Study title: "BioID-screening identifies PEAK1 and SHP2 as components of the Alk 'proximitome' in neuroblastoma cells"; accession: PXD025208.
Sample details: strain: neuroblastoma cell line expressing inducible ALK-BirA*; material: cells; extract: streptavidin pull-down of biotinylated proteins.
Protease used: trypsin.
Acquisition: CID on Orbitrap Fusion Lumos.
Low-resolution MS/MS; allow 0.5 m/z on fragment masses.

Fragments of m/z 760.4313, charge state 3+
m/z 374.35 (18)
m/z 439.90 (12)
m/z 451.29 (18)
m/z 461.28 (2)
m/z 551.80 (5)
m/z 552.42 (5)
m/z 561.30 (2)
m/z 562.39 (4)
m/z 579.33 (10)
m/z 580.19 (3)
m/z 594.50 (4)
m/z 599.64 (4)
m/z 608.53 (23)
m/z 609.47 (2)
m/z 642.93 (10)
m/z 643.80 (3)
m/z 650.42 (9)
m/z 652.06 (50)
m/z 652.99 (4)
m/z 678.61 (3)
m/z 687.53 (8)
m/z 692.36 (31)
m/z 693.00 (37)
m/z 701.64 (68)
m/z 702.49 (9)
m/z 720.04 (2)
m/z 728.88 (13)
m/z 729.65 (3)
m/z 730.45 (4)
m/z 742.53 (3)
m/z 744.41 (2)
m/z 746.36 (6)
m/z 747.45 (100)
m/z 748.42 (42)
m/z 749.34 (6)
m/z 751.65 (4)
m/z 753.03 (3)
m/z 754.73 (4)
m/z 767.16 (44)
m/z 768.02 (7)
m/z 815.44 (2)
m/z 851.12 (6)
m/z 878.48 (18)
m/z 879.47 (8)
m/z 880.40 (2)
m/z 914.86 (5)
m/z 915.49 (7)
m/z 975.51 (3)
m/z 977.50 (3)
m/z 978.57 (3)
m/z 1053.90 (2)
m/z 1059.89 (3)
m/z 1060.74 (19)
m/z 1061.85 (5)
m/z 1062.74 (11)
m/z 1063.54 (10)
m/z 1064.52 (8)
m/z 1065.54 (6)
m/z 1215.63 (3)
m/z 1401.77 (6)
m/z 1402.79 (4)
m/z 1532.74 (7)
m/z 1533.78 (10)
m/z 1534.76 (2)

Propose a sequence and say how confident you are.
1. [+304.2071]-RPASGQNSISVMPAQK[+304.2071] (prob. 99%)

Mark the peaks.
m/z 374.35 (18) [y4^2]
m/z 439.90 (12) [y5^2]
m/z 451.29 (18) [y1]
m/z 461.28 (2) [b1]
m/z 551.80 (5) [b8^2]
m/z 552.42 (5) [unknown]
m/z 561.30 (2) [y2-H2O]
m/z 562.39 (4) [y2-NH3]
m/z 579.33 (10) [y2]
m/z 580.19 (3) [y2+i]
m/z 594.50 (4) [unknown]
m/z 599.64 (4) [unknown]
m/z 608.53 (23) [b9^2]
m/z 609.47 (2) [unknown]
m/z 642.93 (10) [b10-H2O^2]
m/z 643.80 (3) [unknown]
m/z 650.42 (9) [y3]
m/z 652.06 (50) [b10^2]
m/z 652.99 (4) [unknown]
m/z 678.61 (3) [unknown]
m/z 687.53 (8) [unknown]
m/z 692.36 (31) [b11-H2O^2]
m/z 693.00 (37) [unknown]
m/z 701.64 (68) [b11^2]
m/z 702.49 (9) [unknown]
m/z 720.04 (2) [unknown]
m/z 728.88 (13) [unknown]
m/z 729.65 (3) [unknown]
m/z 730.45 (4) [y4-NH3]
m/z 742.53 (3) [unknown]
m/z 744.41 (2) [unknown]
m/z 746.36 (6) [unknown]
m/z 747.45 (100) [y4]
m/z 748.42 (42) [y4+i]
m/z 749.34 (6) [unknown]
m/z 751.65 (4) [unknown]
m/z 753.03 (3) [unknown]
m/z 754.73 (4) [unknown]
m/z 767.16 (44) [b12^2]
m/z 768.02 (7) [unknown]
m/z 815.44 (2) [b13^2]
m/z 851.12 (6) [b14^2]
m/z 878.48 (18) [y5]
m/z 879.47 (8) [y5+i]
m/z 880.40 (2) [unknown]
m/z 914.86 (5) [b15^2]
m/z 915.49 (7) [unknown]
m/z 975.51 (3) [unknown]
m/z 977.50 (3) [y6]
m/z 978.57 (3) [unknown]
m/z 1053.90 (2) [unknown]
m/z 1059.89 (3) [unknown]
m/z 1060.74 (19) [unknown]
m/z 1061.85 (5) [unknown]
m/z 1062.74 (11) [unknown]
m/z 1063.54 (10) [unknown]
m/z 1064.52 (8) [unknown]
m/z 1065.54 (6) [unknown]
m/z 1215.63 (3) [b9]
m/z 1401.77 (6) [b11]
m/z 1402.79 (4) [b11+i]
m/z 1532.74 (7) [b12]
m/z 1533.78 (10) [unknown]
m/z 1534.76 (2) [unknown]

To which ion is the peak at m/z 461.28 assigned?
m/z 461.28 is labelled b1, which refers to the first residue (R), charge 1+.